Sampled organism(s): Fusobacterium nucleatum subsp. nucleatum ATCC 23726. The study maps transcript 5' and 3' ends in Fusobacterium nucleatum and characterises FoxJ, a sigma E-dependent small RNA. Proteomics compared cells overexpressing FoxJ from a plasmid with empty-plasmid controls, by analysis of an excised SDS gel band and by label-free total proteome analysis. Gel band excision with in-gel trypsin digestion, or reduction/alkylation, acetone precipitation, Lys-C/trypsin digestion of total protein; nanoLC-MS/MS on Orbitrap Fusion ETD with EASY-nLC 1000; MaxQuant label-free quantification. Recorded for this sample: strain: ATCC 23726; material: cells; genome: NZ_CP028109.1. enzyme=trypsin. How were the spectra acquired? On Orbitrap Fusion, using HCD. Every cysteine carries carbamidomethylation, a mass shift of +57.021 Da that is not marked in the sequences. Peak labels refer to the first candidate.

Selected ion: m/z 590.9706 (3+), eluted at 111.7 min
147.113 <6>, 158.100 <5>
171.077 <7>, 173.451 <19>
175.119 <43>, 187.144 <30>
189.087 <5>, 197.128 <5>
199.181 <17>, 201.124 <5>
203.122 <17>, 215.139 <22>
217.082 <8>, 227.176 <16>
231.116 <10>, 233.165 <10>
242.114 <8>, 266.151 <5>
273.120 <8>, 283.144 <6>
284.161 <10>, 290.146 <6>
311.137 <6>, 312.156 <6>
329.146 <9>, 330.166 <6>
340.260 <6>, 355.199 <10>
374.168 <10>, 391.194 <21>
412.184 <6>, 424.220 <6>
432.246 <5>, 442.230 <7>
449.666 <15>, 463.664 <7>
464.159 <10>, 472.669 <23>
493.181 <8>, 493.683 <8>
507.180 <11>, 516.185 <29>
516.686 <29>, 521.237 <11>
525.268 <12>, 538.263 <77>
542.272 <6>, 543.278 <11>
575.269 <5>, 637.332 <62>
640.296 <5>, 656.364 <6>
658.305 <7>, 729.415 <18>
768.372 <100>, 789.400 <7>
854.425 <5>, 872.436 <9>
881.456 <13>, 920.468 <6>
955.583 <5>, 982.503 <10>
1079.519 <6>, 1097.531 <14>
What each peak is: 175.119 -> y(1) +R; 290.146 -> y(2) +D; 391.194 -> y(3) +T; 538.263 -> y(4) +F; 637.332 -> y(5) +V; 768.372 -> y(6) +M; 881.456 -> y(7) +I; 982.503 -> y(8) +T; 1097.531 -> y(9) +D; 215.139 -> b(2) +IT; 789.400 -> b(8); 273.120 -> y(2)-NH3; 374.168 -> y(3)-NH3; 521.237 -> y(4)-NH3; 1079.519 -> y(9)-H2O; 197.128 -> b(2)-H2O; 284.161 -> b(3)-H2O; 355.199 -> b(4)-H2O; 442.230 -> b(5)-H2O; 543.278 -> b(6)-H2O; 656.364 -> b(7)-H2O; 872.436 -> b(9)-H2O; 187.144 -> a(2); 171.077 -> int(TS-H2O); 189.087 -> int(TS); 203.122 -> int(MV-CO); 217.082 -> int(DT); 231.116 -> int(MV); 312.156 -> int(TLD-H2O); 330.166 -> int(TLD)
Assignment: ITSASTLDTIMVFTDR
ID confidence: near certain
Modified residues: none
Theoretical neutral mass: 1769.8870 Da
Explained intensity: 62%
Bond coverage: 10 of 15
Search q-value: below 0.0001
Organism: Fusobacterium nucleatum
Measured neutral mass: 1769.890 Da
Order not fixed by the main ion series: I1-T2, S3-L7